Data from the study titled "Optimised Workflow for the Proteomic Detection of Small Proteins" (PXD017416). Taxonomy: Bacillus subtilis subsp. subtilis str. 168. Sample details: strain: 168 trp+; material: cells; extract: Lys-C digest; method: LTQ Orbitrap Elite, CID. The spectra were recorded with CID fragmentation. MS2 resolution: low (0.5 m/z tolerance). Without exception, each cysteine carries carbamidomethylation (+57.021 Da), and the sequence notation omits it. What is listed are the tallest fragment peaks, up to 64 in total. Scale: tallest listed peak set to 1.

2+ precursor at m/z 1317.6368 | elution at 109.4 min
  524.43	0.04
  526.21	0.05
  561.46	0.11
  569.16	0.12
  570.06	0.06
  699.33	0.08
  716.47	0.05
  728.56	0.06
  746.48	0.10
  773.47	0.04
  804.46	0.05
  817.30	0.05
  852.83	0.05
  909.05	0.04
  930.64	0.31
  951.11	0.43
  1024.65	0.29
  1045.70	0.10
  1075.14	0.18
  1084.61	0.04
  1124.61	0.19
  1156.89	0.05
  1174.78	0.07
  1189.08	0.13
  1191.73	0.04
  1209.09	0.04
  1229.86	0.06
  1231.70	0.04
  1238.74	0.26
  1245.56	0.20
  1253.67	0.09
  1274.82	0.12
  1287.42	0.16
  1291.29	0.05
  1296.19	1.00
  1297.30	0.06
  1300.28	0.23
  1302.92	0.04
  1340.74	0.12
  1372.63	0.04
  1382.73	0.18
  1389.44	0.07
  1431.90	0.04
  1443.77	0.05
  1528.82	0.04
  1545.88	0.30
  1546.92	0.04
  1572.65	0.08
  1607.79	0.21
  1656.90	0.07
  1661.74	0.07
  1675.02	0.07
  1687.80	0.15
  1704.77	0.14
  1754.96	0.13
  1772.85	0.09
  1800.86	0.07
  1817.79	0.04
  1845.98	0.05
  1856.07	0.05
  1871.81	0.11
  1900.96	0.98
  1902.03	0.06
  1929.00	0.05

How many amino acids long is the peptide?
23 amino acid residues.

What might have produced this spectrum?
1) (+43.01)-DVEVTFPEEYHAEDLAGKPAVFK [85%]
2) other [15%]

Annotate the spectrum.
y5 at 561.46, b6-H2O at 716.47, y7-H2O at 728.56, y7 at 746.48, y14++ at 773.47, y9 at 930.64, y17++ at 951.11, y18++ at 1024.65, y10 at 1045.70, y19++ at 1075.14, y20++ at 1124.61, y11 at 1174.78, y21++ at 1189.08, y22++ at 1238.74, y12 at 1245.56, b11-NH3 at 1372.63, y13 at 1382.73, y14-NH3 at 1528.82, y14 at 1545.88, y14 isotope at 1546.92, y15-H2O at 1656.90, y15 at 1675.02, b14 at 1704.77, b15-NH3 at 1800.86, b15 at 1817.79, b16-NH3 at 1871.81, y17 at 1900.96, y17 isotope at 1902.03

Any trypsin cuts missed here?
Missed cleavages: none.

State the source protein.
Trigger factor (tig, P80698), residues 214 to 236.

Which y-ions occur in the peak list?
y5, y7, y9, y10, y11, y12, y13, y14, y15, y17, y18, y19, y20, y21 and y22.

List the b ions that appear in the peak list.
b14 and b15.